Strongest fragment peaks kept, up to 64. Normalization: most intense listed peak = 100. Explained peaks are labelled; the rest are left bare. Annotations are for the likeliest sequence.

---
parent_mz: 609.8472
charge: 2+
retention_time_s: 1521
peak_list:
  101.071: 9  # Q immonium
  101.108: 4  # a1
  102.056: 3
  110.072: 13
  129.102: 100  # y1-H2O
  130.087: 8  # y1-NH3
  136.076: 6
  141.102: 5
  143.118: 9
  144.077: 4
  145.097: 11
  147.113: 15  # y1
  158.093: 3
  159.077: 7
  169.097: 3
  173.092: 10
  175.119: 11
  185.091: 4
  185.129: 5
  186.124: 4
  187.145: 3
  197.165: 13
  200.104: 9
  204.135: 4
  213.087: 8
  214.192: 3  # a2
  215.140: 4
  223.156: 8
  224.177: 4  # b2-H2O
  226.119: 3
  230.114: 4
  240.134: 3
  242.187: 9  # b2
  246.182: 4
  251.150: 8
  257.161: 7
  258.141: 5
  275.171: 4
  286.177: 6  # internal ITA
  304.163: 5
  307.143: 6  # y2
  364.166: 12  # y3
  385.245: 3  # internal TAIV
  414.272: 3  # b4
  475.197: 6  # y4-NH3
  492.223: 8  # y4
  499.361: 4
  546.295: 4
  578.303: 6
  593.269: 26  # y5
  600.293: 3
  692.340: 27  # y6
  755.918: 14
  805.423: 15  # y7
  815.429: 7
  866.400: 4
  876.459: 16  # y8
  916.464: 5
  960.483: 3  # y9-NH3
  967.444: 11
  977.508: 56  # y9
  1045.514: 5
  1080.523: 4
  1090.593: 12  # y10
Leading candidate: KITAIVTQGC(cam)K
Probability correct: 99%
Alternative assignments: n/a
Mods: carbamidomethylation on C10; Precursor error: -0.3 ppm; Explained intensity: 58%; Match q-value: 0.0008; Protein match: Coagulation factor V (F5, F7DZ01); Position in protein: 2174-2184

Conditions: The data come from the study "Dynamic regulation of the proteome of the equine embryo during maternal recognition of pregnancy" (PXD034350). Sample from Equus caballus. Embryo samples concentrated on 10K Amicon filters, short SDS-PAGE, in-gel reduction, alkylation, LysC and trypsin digestion; nano-LC on a 50 cm C18 EasySpray column coupled to a Q Exactive HF-X, data-dependent acquisition, MaxQuant analysis. Experimental condition: material: embryo (conceptus). Peptides were produced with trypsin as the protease. The fragmentation method was HCD.